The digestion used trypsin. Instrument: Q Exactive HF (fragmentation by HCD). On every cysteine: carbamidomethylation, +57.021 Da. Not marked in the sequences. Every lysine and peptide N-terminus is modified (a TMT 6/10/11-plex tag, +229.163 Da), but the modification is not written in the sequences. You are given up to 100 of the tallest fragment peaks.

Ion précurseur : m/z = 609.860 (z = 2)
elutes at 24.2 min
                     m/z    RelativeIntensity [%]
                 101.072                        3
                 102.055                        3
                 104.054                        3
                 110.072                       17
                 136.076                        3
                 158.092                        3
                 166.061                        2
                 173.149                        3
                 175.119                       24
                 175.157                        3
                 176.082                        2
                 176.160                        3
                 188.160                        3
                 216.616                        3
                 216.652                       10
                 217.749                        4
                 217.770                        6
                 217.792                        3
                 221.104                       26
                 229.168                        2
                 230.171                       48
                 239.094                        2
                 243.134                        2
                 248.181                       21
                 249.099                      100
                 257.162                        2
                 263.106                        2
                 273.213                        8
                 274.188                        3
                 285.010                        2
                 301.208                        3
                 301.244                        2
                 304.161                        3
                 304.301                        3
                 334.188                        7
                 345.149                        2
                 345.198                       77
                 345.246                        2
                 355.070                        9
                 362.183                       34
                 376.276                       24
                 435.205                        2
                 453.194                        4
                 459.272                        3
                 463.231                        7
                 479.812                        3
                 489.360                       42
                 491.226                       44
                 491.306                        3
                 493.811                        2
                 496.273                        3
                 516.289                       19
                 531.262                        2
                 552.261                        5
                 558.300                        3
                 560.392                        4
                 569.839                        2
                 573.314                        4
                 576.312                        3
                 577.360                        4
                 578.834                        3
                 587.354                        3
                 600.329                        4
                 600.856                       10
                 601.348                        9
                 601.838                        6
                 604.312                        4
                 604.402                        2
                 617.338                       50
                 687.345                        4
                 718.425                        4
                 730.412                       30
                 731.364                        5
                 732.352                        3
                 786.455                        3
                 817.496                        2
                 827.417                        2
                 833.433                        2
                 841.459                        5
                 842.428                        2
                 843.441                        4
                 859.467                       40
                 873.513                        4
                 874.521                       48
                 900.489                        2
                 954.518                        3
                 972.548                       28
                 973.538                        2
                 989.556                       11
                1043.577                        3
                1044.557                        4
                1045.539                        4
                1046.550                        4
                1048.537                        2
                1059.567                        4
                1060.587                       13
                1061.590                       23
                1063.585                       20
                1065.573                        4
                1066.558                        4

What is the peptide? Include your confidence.
- DGVNDIK (95%)

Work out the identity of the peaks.
tag ion	230.171
b1+	345.198
y1+	376.276
y2+	489.360
p-H2O++	600.856
p-NH3++	601.348
y4+	718.425
y5+	817.496
b6+	843.441
y6+	874.521

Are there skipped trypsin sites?
None were missed.

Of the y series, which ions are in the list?
y1, y2, y4, y5 and y6.

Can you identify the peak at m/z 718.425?
m/z 718.425 represents y4+, namely the last 4 residues (NDIK), charge 1+.

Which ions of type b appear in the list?
b1 and b6.